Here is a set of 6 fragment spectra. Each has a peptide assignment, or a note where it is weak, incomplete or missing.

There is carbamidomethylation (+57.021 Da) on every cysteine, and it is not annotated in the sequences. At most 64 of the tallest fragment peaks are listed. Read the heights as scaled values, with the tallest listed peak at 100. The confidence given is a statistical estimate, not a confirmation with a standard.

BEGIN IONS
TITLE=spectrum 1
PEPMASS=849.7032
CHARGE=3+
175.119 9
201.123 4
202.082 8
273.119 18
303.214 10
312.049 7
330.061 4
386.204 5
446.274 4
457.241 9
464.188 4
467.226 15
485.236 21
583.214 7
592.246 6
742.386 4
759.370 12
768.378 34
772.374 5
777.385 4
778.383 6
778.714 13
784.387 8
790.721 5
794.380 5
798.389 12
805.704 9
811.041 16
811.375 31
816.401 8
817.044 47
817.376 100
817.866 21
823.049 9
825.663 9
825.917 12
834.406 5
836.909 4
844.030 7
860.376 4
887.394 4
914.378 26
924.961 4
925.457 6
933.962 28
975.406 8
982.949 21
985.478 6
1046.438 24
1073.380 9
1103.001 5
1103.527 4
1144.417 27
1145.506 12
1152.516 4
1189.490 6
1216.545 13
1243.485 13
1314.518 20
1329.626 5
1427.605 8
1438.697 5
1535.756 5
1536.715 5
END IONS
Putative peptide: unassigned
Precursor neutral mass: 2546.088 Da

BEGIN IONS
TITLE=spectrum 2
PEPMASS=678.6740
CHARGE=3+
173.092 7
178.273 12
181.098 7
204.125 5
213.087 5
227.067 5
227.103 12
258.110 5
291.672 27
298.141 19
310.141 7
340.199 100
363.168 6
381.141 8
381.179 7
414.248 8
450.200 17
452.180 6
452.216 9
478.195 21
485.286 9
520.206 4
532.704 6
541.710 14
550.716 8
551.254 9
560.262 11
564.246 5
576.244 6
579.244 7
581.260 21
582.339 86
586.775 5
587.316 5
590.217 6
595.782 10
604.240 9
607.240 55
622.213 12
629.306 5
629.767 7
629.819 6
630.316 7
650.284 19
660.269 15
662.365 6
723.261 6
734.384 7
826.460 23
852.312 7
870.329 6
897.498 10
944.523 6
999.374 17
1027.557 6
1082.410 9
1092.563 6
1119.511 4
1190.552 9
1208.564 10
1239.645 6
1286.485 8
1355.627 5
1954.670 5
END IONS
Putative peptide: unknown
Precursor neutral mass: 2033.000 Da

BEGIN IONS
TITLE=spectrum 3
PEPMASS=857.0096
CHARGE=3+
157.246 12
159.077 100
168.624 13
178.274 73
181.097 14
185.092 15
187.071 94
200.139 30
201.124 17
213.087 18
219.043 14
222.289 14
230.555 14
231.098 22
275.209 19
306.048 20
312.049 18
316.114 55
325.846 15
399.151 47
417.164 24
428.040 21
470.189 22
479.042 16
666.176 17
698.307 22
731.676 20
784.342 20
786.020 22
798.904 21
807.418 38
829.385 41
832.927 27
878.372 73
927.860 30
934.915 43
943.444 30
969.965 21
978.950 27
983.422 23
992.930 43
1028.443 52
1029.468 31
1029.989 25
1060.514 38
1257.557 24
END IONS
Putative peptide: no confident match
Precursor neutral mass: 2568.007 Da

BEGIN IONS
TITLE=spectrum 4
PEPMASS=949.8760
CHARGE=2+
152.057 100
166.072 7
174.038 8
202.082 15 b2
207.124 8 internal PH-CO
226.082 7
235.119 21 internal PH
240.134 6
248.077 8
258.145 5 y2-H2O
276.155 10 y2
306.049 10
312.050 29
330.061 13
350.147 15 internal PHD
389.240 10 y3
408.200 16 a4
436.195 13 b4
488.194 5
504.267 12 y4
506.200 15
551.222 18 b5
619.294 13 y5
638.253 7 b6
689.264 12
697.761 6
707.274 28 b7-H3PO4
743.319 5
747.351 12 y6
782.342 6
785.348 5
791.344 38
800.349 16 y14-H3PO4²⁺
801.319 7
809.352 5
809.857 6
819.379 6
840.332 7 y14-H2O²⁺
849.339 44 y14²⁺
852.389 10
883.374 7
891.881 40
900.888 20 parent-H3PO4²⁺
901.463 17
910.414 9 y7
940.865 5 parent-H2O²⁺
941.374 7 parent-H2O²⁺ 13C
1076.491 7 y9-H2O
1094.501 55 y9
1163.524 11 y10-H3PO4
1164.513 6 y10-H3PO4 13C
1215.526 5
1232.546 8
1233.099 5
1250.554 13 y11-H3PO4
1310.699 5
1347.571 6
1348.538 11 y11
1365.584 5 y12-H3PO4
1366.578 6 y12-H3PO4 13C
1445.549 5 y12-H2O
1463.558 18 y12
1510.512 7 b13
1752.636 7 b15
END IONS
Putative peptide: SNPHDSS(ph)PSYQDDLEK (0.98)
PTMs: phosphorylation on S7; Precursor neutral mass: 1897.737 Da

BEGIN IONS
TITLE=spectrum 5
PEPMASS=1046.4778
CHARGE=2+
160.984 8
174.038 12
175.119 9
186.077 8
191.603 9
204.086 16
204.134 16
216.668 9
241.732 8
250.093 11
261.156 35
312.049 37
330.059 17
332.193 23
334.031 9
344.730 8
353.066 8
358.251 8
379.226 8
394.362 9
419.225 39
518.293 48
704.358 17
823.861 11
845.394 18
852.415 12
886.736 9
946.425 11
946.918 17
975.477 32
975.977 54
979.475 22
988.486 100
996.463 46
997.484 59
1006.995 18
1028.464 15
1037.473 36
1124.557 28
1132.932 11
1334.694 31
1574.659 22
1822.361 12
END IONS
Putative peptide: unassigned
Precursor neutral mass: 2090.941 Da

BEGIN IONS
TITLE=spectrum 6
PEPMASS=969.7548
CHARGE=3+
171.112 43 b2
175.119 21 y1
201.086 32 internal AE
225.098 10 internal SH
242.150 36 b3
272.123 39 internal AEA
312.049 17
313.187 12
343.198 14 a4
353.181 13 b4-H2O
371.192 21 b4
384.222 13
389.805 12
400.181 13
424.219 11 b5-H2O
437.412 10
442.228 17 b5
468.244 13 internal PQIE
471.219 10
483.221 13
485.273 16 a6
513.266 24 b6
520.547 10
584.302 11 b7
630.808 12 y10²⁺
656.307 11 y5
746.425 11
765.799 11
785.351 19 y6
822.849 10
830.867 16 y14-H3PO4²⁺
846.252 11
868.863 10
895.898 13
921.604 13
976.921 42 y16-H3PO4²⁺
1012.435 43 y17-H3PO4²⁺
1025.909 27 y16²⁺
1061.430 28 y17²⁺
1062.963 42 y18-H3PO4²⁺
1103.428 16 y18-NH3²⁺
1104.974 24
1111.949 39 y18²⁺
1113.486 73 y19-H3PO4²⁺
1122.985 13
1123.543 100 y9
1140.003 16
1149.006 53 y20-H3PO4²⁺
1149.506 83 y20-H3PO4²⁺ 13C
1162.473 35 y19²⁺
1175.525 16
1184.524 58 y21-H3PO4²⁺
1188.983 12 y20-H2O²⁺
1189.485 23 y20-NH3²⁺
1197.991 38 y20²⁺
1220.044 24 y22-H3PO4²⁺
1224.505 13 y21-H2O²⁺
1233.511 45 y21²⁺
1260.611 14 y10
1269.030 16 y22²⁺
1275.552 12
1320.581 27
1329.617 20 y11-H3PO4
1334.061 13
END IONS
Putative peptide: GLAEAAATTAYEDSES(ph)HPQIEEQSHR (0.65) / GLAEAAATTAYEDS(ph)ESHPQIEEQSHR (0.30)
Precursor neutral mass: 2906.243 Da

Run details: Species in the dataset: Saccharomyces cerevisiae and Homo sapiens. Spectrometer: Orbitrap Fusion Lumos.